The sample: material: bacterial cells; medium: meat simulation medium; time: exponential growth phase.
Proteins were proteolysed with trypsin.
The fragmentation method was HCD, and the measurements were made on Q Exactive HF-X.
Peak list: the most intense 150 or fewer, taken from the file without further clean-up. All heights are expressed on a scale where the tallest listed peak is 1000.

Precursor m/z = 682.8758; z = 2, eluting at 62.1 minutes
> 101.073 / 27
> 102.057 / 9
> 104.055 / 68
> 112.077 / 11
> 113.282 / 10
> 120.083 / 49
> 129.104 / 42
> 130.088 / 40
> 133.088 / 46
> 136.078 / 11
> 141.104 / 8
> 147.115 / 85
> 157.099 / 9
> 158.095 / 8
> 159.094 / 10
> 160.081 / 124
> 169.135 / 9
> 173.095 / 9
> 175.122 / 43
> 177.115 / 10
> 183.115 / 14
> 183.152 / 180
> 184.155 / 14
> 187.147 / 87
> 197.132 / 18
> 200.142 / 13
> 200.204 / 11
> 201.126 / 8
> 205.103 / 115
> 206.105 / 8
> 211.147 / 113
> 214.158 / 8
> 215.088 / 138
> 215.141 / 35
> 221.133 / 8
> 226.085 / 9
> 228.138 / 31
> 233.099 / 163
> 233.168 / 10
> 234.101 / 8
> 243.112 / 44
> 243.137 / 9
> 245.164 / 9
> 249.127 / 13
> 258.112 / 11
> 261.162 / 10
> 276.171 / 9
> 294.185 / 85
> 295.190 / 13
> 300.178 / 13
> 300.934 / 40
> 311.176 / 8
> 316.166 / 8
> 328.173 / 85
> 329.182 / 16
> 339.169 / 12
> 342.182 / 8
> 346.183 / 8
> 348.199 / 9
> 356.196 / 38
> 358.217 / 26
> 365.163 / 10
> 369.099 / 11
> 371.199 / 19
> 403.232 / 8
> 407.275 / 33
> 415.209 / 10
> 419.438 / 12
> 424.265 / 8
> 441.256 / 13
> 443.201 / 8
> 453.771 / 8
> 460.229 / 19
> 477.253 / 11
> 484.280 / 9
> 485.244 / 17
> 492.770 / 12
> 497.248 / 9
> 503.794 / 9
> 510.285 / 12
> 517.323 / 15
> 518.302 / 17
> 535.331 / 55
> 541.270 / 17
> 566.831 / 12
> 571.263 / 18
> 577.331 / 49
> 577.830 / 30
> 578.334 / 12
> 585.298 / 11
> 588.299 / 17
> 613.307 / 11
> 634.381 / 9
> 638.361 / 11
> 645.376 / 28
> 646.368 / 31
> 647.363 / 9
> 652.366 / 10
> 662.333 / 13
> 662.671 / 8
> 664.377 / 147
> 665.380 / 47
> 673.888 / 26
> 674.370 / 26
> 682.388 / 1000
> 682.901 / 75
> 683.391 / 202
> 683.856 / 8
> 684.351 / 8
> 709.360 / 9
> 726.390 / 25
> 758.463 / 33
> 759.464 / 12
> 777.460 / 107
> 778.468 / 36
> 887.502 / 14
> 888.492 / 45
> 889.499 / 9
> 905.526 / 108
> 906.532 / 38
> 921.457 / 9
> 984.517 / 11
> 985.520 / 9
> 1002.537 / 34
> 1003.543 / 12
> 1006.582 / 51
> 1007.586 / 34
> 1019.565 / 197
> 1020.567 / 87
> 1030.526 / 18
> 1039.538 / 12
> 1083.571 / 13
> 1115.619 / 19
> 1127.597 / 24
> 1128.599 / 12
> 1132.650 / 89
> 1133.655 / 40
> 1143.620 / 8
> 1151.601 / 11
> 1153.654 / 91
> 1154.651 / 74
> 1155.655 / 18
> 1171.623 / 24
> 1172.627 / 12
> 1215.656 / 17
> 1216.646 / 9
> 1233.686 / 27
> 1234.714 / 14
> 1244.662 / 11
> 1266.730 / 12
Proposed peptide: MTINQIEQLFK
How sure: 99%
Modified residues: none | Elemental formula: C61H101N15O18S | Precursor mass error: +14.7 ppm | Backbone bonds with an ion: 9 of 10 | Source protein: Class I SAM-dependent methyltransferase (RAK27_16390, A0AAW9JX71) | Location: 1-11 | Organism: Carnobacterium maltaromaticum | Measured neutral mass: 1363.737 Da
Identified fragments:
101.073 Q immonium
102.057 E immonium
104.055 M immonium
120.083 F immonium
129.104 y1-H2O
130.088 y1-NH3
147.115 y1
187.147 TI-CO internal
197.132 TI-H2O internal
200.142 IN-CO internal
205.103 a2
206.105 a2 isotope
215.088 b2-H2O
215.141 TI internal
228.138 IN internal
233.099 b2
233.168 LF-CO internal
234.101 b2 isotope
243.112 NQ internal
243.137 IE internal
258.112 EQ internal
261.162 LF internal
294.185 y2
295.190 y2 isotope
328.173 b3-H2O
346.183 b3
356.196 INQ internal
371.199 QIE internal
407.275 y3
443.201 b4-NH3
460.229 b4
484.280 IEQL internal
485.244 NQIE internal
510.285 y8 2+
517.323 y4-H2O
518.302 y4-NH3
535.331 y4
566.831 y9 2+
571.263 b5-NH3
646.368 y5-H2O
664.377 y5
665.380 y5 isotope
777.460 y6
778.468 y6 isotope
888.492 y7-NH3
889.499 y7-NH3 isotope
905.526 y7
906.532 y7 isotope
1002.537 y8-NH3
1003.543 y8-NH3 isotope
1019.565 y8
1020.567 y8 isotope
1115.619 y9-NH3
1132.650 y9
1133.655 y9 isotope